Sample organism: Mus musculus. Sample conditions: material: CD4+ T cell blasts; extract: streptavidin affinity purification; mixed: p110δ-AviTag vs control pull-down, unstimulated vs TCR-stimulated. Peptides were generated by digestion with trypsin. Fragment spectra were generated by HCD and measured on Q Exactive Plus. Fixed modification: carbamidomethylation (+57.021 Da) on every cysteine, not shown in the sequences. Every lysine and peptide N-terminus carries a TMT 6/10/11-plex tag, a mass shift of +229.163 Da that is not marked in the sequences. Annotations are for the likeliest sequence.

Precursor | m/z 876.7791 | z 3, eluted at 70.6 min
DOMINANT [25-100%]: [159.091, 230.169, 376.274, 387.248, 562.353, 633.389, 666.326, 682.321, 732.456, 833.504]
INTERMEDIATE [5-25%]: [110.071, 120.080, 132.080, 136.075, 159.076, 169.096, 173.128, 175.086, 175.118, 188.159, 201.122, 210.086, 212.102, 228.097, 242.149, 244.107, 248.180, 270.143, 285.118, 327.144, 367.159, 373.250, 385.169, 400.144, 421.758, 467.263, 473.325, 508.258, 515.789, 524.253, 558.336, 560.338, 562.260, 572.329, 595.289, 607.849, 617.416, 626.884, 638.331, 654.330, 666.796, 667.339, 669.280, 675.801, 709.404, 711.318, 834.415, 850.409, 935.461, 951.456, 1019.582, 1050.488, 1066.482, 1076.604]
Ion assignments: 376.274 [y1]; 562.353 [y2]; 633.389 [y3]; 732.456 [y4]; 833.504 [y5]; 1019.582 [y6]; 1076.604 [y7]; 508.258 [b2]; 595.289 [b3]; 666.326 [b4]; 850.409 [b6]; 951.456 [b7]; 1066.482 [b8]; 638.331 [a4]; 159.076 [internal SA]; 173.128 [internal TV-CO]; 201.122 [internal TV]; 242.149 [internal ALG]; 244.107 [internal GW]; 136.075 [immonium Y]; 159.091 [immonium W]; 230.169 [intact tag]
Proposed sequence: YDSAP[+15.9949]ATDGSGTALGWTVAWK
Probability correct: 0.65
Runners-up: other, 0.35